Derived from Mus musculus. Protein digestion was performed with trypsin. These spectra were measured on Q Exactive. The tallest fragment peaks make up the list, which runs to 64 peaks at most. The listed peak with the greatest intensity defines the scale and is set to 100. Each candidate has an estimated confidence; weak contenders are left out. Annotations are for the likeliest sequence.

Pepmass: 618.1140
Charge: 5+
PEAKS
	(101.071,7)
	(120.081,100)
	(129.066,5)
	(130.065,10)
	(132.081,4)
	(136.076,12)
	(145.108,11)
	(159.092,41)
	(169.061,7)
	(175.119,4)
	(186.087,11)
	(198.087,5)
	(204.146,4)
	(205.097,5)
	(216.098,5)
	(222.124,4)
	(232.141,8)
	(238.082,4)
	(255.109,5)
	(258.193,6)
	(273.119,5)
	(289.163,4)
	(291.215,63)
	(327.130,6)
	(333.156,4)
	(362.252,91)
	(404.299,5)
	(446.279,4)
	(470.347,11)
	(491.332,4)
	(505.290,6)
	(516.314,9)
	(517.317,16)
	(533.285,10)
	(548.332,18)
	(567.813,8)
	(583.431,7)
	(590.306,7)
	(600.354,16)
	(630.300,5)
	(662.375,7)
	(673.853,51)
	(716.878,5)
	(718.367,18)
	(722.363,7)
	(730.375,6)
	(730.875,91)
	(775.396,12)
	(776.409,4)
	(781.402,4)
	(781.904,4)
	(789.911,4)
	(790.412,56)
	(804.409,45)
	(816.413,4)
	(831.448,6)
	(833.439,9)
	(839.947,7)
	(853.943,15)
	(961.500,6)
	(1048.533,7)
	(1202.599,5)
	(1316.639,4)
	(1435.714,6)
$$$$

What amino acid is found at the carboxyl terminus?
The residue is lysine (K).

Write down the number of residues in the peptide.
It contains 26 residues.

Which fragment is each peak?
F immonium 120.081
y2 362.252
b12^2+ 730.875
y1 291.215
b11^2+ 673.853
b13^2+ 804.409
W immonium 159.092
y3 548.332
b6 718.367
b14^2+ 853.943
GQ internal 186.087
whole tag 145.108
b4 533.285
y6 833.439
b9^2+ 567.813
b1 232.141
b12-NH3^2+ 722.363
y9 1048.533
y4 662.375
Q immonium 101.071
b5 590.306
b7 831.448
PDN internal 327.130
y8 961.500
a4 505.290
FG internal 205.097
GA internal 129.066
GQS internal 273.119
QS internal 216.098
QS-H2O internal 198.087
GQS-H2O internal 255.109
FGQ internal 333.156
b2 289.163
y6-NH3 816.413
a1 204.146

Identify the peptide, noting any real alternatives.
(itraq4)-SGPFGQIFRPDNFVFGQSGAGNNWAK(itraq4) (firm)

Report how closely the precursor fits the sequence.
By calculation the m/z is 618.1153, which means an error of -2.1 ppm.

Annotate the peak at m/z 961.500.
m/z 961.500 = y8; the last 8 residues (GAGNNWAK), charge 1+.